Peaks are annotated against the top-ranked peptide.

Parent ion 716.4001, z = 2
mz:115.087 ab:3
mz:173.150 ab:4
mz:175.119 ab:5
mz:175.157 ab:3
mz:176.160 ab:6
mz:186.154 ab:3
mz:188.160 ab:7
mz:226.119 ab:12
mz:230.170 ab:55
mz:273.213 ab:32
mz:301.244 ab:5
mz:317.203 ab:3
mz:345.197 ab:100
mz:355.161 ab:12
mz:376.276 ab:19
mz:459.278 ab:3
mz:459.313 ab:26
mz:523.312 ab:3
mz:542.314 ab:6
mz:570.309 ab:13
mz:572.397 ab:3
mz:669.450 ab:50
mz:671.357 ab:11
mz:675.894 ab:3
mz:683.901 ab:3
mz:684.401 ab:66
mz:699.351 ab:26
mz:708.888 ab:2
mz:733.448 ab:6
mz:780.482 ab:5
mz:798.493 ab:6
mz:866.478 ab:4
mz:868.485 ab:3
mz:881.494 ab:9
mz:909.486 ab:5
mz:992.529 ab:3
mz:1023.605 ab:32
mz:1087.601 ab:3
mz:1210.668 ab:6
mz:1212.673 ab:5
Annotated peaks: 376.276 -> y1+, 523.312 -> y2+, 733.448 -> y4+, 1087.601 -> y7+, 345.197 -> b1+, 570.309 -> b3+, 699.351 -> b4+, 909.486 -> b6+, 459.313 -> y2-CH4SO+, 572.397 -> y3-CH4SO+, 669.450 -> y4-CH4SO+, 798.493 -> y5-CH4SO+, 1023.605 -> y7-CH4SO+, 992.529 -> b7-CH4SO+, 317.203 -> a1+, 542.314 -> a3+, 671.357 -> a4+, 881.494 -> a6+, 684.401 -> prec-CH4SO++, 355.161 -> internal PQE, 230.170 -> intact tag
Peptide call: (tmt)-DPQEPIM(ox)K(tmt) (very strong)
Modifications: a TMT 6/10/11-plex tag on the N-terminus, oxidation on M7 and a TMT 6/10/11-plex tag on K8 | Calculated mass: 1430.7845 Da | Mass error: +0.8 ppm | Backbone bonds with an ion: 5 of 7 | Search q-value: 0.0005 | From protein: Delta-1-pyrroline-5-carboxylate dehydrogenase, mitochondrial (Aldh4a1, Q8CHT0) | Measured neutral mass: 1430.786 Da | Order not fixed by the main ion series: P2-Q3, P5-I6

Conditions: The origin of the sample is Mus musculus. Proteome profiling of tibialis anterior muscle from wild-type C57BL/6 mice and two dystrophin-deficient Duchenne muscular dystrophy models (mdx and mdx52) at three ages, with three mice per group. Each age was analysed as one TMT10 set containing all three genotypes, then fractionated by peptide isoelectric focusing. Recorded for this sample: strain: C57BL/6 background; material: tibialis anterior muscle; health: mixed: healthy and Duchenne muscular dystrophy models; time: 16 weeks of age; multiplexed genotypes: wild type, mdx, mdx52 (3 mice each); fraction: IEF fraction 34. The proteins were cleaved with trypsin. For these measurements the instrument was Q Exactive and fragmentation was done by HCD.